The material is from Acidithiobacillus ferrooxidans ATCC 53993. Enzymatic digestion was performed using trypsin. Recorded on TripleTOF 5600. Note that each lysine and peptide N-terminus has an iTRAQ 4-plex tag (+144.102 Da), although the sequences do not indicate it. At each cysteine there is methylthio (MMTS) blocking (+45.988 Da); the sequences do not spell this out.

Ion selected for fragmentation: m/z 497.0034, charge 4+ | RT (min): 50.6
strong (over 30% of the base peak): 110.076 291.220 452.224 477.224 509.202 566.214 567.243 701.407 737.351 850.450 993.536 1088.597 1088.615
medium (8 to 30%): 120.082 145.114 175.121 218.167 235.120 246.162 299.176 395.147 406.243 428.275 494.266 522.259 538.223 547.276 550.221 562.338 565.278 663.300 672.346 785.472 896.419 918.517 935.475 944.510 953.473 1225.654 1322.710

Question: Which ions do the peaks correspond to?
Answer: 291.22 y1 | 406.24 y2 | 562.34 y3 | 918.52 y6 | 1088.62 y8 | 1225.65 y9 | 1322.71 y10 | 395.15 b2 | 509.20 b3 | 566.21 b4 | 538.22 a4

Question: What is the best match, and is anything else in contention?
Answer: TCNGPPHGIQVERDK, probability 99%

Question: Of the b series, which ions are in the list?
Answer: b2, b3 and b4.

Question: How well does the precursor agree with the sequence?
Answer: Computed m/z 497.0038, giving -0.9 ppm error.

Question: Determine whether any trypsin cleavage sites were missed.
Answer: 1, located after R13.